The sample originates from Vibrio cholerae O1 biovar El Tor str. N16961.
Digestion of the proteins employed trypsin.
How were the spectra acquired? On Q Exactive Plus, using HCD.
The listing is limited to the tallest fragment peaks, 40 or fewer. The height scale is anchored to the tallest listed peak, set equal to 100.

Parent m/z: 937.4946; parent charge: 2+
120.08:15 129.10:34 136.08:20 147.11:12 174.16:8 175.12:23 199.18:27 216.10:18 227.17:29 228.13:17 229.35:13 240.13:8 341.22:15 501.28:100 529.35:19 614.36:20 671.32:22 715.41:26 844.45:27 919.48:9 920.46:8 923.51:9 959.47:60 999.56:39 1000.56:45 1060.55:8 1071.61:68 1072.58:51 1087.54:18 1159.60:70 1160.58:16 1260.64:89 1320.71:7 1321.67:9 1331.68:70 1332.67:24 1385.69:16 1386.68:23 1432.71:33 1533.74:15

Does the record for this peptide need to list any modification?
No modification to report.

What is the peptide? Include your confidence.
ILNTTATSLDETLPASAR
How sure: 99%

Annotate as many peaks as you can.
mz,ion
175.12,y(1)
501.28,y(5)
844.45,y(8)
959.47,y(9)
1072.58,y(10)
1331.68,y(13)
1432.71,y(14)
227.17,b(2)
341.22,b(3)
614.36,b(6)
715.41,b(7)
1159.60,b(11)
1260.64,b(12)
199.18,a(2)
216.10,int. NT
228.13,int. LN

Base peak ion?
m/z 501.28 is assigned as y(5), that is, the last 5 residues (PASAR), charge 1+.

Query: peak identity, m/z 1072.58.
m/z 1072.58 is identified as y(10), representing the last 10 residues (LDETLPASAR), charge 1+.

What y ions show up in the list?
y1, y5, y8, y9, y10, y13 and y14.

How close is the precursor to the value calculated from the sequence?
The expected m/z is 937.4969, making the error -2.5 ppm.